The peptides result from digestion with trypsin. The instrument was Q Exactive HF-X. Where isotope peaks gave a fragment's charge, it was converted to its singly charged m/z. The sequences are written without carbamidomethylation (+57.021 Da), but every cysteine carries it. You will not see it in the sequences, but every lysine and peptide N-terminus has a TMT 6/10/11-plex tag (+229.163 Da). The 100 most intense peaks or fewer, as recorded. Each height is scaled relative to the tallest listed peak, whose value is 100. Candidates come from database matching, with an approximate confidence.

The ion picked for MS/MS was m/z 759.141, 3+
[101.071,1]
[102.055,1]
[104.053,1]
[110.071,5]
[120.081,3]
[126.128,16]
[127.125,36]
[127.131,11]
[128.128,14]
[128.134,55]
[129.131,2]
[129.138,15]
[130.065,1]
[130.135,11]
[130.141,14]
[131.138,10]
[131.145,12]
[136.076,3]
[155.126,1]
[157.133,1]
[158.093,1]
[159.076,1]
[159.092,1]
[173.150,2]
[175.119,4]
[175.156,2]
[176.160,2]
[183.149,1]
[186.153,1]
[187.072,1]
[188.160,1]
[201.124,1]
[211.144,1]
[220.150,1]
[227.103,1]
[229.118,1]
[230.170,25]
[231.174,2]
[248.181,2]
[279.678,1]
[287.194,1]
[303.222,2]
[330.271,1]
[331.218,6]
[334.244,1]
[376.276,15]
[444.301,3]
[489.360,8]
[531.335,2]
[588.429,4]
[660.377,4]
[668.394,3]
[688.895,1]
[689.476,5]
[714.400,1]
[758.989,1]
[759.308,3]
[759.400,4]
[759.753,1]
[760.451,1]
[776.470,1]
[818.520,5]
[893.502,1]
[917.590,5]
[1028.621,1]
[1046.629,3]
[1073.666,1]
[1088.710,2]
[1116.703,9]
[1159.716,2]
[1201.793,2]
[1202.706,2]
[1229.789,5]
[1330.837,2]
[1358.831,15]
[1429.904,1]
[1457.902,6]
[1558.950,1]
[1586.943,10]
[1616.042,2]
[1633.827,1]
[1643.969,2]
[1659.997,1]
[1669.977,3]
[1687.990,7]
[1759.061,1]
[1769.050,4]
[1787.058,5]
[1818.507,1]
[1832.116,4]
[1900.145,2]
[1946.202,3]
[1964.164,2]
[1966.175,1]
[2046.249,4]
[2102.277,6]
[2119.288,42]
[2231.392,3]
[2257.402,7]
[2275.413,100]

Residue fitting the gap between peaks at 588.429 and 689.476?
The distance between the peaks is 101.047, which fits the residue mass of threonine (T), 101.048.

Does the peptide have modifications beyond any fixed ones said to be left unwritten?
Modifications to report: none.

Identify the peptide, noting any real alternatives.
TLSEVKLEVETVIK
Probability: 99%

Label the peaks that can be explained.
2275.41 p | 128.13 reporter ion | 127.13 reporter ion | 230.17 cleaved tag | 126.13 reporter ion | 129.14 reporter ion | 1358.83 b(8) | 376.28 y(1) | 128.13 reporter ion | 130.14 reporter ion | 131.15 reporter ion | 127.13 reporter ion | 130.14 reporter ion | 1586.94 b(10) | 131.14 reporter ion | 1116.70 b(6) | 489.36 y(2) | 1687.99 b(11) | 1457.90 b(9) | 331.22 b(1) | 1787.06 b(12) | 689.48 y(4) | 818.52 y(5) | 917.59 y(6) | 1229.79 b(7) | 660.38 b(4) | 1769.05 b(12)-H2O | 588.43 y(3) | 1832.12 y(12) | 444.30 b(2) | 1046.63 y(7) | 1669.98 b(11)-H2O | 1159.72 y(8) | 1900.15 b(13) | 1201.79 a(7) | 231.17 cleaved tag+i | 1330.84 a(8) | 1616.04 y(10) | 1088.71 a(6) | 531.34 b(3) | 303.22 a(1) | 129.13 reporter ion | 1429.90 a(9) | 102.06 Imm-E | 1558.95 a(10) | 1660.00 a(11) | 1028.62 y(7)-H2O | 1759.06 a(12)

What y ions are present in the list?
y1, y2, y3, y4, y5, y6, y7, y8, y10 and y12.

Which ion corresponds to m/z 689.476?
m/z: 689.476 | Ion: y(4) | Description: the last 4 residues (TVIK), charge 1+